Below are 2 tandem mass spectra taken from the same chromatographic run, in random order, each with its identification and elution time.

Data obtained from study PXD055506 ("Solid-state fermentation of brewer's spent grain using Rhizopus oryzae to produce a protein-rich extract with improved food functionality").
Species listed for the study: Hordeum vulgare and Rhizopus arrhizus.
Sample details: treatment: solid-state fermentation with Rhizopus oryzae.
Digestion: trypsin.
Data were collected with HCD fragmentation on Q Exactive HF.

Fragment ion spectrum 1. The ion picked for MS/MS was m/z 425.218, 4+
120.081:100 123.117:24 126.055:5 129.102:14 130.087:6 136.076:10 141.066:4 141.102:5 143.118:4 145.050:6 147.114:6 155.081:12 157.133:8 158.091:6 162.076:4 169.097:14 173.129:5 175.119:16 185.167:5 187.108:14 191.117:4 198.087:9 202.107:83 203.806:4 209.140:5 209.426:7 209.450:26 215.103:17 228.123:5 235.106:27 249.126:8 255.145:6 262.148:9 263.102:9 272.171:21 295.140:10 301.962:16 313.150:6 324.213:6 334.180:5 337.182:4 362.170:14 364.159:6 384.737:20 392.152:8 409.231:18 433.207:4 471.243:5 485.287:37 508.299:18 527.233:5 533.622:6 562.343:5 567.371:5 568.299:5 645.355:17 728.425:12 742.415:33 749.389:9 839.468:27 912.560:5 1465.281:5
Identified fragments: 175.119 y1, 272.171 y2, 409.231 y3, 508.299 y4, 645.355 y5, 742.415 y6, 839.468 y7, 215.103 b2, 362.170 b3, 433.207 b4, 158.091 y1-NH3, 255.145 y2-NH3, 187.108 a2, 334.180 a3, 295.140 internal-TNP-H2O, 313.150 internal-TNP, 471.243 internal-PHVH, 568.299 internal-PPHVH, 120.081 imm F
Ranking:
1) VDFAPGGTNPPHVHPR (confidence 99%)
Elution time: 24.7 minutes

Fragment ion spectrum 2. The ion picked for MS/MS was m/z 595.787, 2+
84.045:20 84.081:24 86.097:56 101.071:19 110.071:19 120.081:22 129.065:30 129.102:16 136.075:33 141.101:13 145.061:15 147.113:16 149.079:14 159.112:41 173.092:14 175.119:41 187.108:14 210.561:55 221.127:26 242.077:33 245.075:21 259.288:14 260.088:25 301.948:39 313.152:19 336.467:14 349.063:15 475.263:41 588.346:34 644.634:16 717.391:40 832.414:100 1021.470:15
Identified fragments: 175.119 y1, 475.263 y4, 588.346 y5, 717.391 y6, 832.414 y7, 260.088 b3, 242.077 b3-H2O, 145.061 a2, 159.112 internal-SV-CO, 187.108 internal-SV, 245.075 internal-DE, 84.045 imm E-H2O, 86.097 imm L/I
Ranking:
1) GDSVDELSNVR (confidence 99%)
Elution time: 24.5 minutes